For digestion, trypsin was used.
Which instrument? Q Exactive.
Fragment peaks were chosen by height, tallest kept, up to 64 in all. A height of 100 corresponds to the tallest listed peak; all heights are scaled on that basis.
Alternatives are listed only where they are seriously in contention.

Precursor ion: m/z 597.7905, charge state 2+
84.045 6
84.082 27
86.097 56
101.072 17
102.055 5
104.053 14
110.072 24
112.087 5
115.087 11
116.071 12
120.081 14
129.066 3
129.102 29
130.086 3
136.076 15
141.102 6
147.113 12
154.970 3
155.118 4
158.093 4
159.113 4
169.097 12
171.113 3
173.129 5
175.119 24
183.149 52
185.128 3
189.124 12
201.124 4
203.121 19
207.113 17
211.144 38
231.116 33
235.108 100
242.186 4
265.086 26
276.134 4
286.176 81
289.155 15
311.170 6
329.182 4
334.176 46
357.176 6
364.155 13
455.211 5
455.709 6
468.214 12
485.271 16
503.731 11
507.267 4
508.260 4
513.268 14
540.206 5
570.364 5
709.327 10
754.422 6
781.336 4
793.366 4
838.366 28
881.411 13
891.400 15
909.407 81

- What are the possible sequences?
  AGLQHSDEAPLG - 0.99

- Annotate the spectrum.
  y2 189.124
y3 286.176
b2 129.066
b5 507.267
b7 709.327
b8 838.366
b9 909.407
b9²⁺ 455.211
b10²⁺ 503.731
y2-H2O 171.113
y9-H2O²⁺ 468.214
b9-H2O 891.400
a2 101.072
a9 881.411
immonium E-H2O 84.045
immonium L/I 86.097
immonium E 102.055
immonium H 110.072

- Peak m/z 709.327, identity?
  m/z 709.327, ion b7, the first 7 residues (AGLQHSD), charge 1+.

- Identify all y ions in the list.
  y2 and y3.